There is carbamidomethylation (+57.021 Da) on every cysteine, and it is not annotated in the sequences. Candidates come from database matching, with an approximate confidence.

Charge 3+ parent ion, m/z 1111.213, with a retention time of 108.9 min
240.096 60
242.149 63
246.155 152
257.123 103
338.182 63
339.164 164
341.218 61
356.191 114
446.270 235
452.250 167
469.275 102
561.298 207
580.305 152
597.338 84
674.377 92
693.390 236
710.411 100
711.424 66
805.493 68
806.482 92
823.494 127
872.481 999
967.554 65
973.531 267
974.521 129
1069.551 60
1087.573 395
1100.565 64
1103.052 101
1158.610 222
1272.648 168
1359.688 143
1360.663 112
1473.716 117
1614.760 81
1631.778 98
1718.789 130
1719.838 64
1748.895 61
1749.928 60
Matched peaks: 240.096 b(2)-NH3, 242.149 internal LQ, 246.155 y(2), 257.123 b(2), 338.182 b(3)-H2O, 339.164 b(3)-NH3, 341.218 internal QVL, 356.191 b(3), 446.270 y(4), 452.250 b(4)-NH3, 469.275 b(4), 561.298 y(5), 580.305 b(5)-NH3, 597.338 b(5), 674.377 y(6), 693.390 b(6)-NH3, 710.411 b(6), 805.493 b(7)-H2O, 806.482 b(7)-NH3, 823.494 b(7), 872.481 y(8), 967.554 b(9), 973.531 y(9), 1069.551 y(10)-H2O, 1087.573 y(10), 1158.610 y(11), 1272.648 y(12), 1359.688 y(13), 1473.716 y(14), 1614.760 y(16)-NH3, 1631.778 y(16)
First choice: QQVLQLLGSNETGSSASGTNSNANTPTLDSLAR (99%)
PTMs: none
Elemental formula: C135H227N43O55
Calculated mass: 3330.6288 Da
Intensity explained: 87%
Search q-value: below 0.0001
Taxon: Bacillus atrophaeus
Stretches of unproven order: G8-S9, N10-S17, G18-T19, P26-T27, S30-L31, A32-R33

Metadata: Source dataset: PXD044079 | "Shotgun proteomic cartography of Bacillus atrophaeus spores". Organism(s): Bacillus atrophaeus ATCC 9372. Recorded for this sample: strain: ATCC 9372; material: spores; extract: SDS-PAGE single band, trypsin digest. Proteolysis: trypsin. MS instrument: Q Exactive HF.